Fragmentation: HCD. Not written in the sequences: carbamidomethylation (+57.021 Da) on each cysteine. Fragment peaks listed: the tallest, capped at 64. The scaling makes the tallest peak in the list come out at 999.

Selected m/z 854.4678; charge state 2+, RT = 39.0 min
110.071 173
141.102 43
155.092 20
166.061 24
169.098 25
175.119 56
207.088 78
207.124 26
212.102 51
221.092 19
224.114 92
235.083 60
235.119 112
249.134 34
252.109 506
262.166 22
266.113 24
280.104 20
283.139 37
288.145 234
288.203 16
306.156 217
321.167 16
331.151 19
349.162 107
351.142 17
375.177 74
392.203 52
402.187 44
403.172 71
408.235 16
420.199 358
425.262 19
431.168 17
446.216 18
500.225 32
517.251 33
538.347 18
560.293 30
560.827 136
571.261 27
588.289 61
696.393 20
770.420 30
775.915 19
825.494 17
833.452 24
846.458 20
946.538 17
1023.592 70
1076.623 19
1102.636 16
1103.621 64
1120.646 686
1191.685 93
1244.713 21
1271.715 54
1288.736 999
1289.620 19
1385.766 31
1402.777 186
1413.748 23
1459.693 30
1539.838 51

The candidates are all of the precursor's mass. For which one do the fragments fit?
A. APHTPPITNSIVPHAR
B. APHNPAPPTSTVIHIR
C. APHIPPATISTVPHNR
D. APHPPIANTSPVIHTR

Answer: B
Matched fragment ions of the b and y series: 6 for A, 18 for B, 6 for C and 6 for D.

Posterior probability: 99%
Assigned peaks: 175.119 [y1]; 288.203 [y2]; 425.262 [y3]; 538.347 [y4]; 825.494 [y7]; 1023.592 [y9]; 1120.646 [y10]; 560.827 [y10(2+)]; 1191.685 [y11]; 1288.736 [y12]; 1402.777 [y13]; 1539.838 [y14]; 770.420 [y14(2+)]; 169.098 [b2]; 306.156 [b3]; 420.199 [b4]; 517.251 [b5]; 588.289 [b6]; 408.235 [y3-NH3]; 1102.636 [y10-H2O]; 1103.621 [y10-NH3]; 1271.715 [y12-NH3]; 288.145 [b3-H2O]; 402.187 [b4-H2O]; 403.172 [b4-NH3]; 500.225 [b5-NH3]; 571.261 [b6-NH3]; 141.102 [a2]; 392.203 [a4]; 560.293 [a6]; 207.124 [PH-CO internal]; 212.102 [NP internal]; 224.114 [HN-CO internal]; 235.119 [PH internal]; 252.109 [HN internal]; 283.139 [NPA internal]; 349.162 [PHN internal]; 446.216 [PHNP internal]; 110.071 [immonium H]